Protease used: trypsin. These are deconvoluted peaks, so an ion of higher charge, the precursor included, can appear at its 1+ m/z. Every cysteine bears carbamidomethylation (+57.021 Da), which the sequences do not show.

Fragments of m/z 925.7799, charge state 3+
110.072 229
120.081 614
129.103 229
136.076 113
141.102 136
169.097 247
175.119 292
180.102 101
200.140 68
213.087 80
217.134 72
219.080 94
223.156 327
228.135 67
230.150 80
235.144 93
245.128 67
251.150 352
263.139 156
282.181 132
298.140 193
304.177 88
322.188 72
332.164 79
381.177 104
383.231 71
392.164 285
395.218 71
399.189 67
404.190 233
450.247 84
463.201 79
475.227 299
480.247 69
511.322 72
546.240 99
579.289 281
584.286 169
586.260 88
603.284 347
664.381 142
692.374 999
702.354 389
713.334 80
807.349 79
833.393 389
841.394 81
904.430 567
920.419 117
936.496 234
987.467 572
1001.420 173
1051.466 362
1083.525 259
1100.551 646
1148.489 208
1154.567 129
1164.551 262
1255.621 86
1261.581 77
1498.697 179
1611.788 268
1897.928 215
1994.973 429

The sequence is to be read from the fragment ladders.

In neutral form, the 3+ precursor at m/z 925.7799 has a mass of 2774.318 Da.

Start at 19.018 (water plus a proton) and follow the y series from the C-terminus:
y1 175.119: +156.101 = R
y(n) 404.190: +229.071 = a gap that fits D + N (order open)
y(n) 475.227: +71.037 = A
y(n) 603.284: +128.057 = Q
y(n) 702.354: +99.070 = V
y(n) 833.393: +131.039 = M
y(n) 904.430: +71.037 = A
y(n) 1051.466: +147.036 = M(+15.99)
y(n) 1164.551: +113.085 = L/I
The last y ion falls 1610.77 short of MH+, which corresponds to an unresolved gap

Start at 1.007 (a proton) and follow the b series from the N-terminus:
b2 251.150: +250.143 = a gap that fits H + L/I (order open)
b3 322.188: +71.038 = A
b4 450.247: +128.059 = Q
b5 579.289: +129.042 = E
b6 692.374: +113.085 = L/I
b8 936.496: +244.122 = a gap that fits F + P, or L/I + M (order open)
b9 1083.525: +147.029 = M(+15.99)
b10 1154.567: +71.042 = A
b11 1255.621: +101.054 = T
b13 1498.697: +243.076 = a gap that fits D + Q, or E + N (order open)
b14 1611.788: +113.091 = L/I

Combined: <gap 250.143>AQEL<gap 244.122>M(+15.99)AT<gap 243.076>LLM(+15.99)AMVQA<gap 229.071>R. These steps give only the mass of each gap. Read L as L or I.

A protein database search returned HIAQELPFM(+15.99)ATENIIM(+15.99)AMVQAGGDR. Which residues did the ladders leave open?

250.143 = HI (calculated 250.143)
244.122 = PF (calculated 244.121)
243.076 = EN (calculated 243.086)
229.071 = GGD (calculated 229.070)
Whole peptide: calculated 2774.319 Da, measured 2774.318.

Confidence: 99%
Peak annotations:
H immonium	110.07
F immonium	120.08
y_1	175.12
int(NI-CO)	200.14
int(PF-CO)	217.13
int(M(+15.99)A)	219.08
a_2	223.16
int(NI)	228.14
int(PF)	245.13
b_2	251.15
b_3-H2O	304.18
b_3	322.19
int(IM(+15.99)A)	332.16
int(PFM(+15.99))	392.16
b_7²⁺	395.22
y_4	404.19
b_4	450.25
int(PFM(+15.99)A)	463.20
y_5	475.23
b_5	579.29
y_6-NH3	586.26
y_6	603.28
a_6	664.38
b_6	692.37
y_7	702.35
y_8	833.39
y_9	904.43
y_17²⁺	920.42
b_8	936.50
y_10-CH4SO	987.47
y_10	1051.47
b_9	1083.53
y_11-CH4SO	1100.55
b_10	1154.57
y_11	1164.55
b_11	1255.62
b_13	1498.70
b_14	1611.79